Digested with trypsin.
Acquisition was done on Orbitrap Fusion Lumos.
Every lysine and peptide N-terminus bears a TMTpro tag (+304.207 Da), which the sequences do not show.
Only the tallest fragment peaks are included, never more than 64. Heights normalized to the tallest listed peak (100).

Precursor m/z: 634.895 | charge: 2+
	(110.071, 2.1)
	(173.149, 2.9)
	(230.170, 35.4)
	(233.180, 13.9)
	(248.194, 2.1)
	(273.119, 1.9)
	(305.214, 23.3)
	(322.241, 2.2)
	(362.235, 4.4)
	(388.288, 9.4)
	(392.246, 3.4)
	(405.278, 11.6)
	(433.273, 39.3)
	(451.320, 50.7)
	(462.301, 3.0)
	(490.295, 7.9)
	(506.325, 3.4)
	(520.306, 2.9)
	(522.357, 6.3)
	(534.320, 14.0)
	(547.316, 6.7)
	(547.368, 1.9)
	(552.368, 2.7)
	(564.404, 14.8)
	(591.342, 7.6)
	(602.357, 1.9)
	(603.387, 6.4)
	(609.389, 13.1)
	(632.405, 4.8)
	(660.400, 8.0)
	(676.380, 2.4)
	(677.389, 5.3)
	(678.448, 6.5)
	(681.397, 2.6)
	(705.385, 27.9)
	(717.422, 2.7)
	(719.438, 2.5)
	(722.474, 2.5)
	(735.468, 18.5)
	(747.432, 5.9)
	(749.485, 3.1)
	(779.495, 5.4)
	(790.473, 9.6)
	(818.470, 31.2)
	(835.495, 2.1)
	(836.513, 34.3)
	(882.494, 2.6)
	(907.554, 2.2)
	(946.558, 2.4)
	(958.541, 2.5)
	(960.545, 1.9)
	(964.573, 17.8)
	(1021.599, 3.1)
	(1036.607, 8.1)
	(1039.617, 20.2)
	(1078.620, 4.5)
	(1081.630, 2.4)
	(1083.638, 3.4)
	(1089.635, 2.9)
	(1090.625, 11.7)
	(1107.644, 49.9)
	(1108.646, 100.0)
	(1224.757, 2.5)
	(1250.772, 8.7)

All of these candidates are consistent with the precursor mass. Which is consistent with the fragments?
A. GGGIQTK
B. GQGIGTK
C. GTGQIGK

Candidate B. b and y ions with a match: 6 for A, 12 for B and 6 for C.

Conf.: 0.99
Peak identities: 305.214 [whole tag], 362.235 [b1], 451.320 [y1], 462.301 [a2], 490.295 [b2], 547.316 [b3], 552.368 [y2], 609.389 [y3], 632.405 [a4], 660.400 [b4], 717.422 [b5], 722.474 [y4], 779.495 [y5], 790.473 [a6], 818.470 [b6], 907.554 [y6]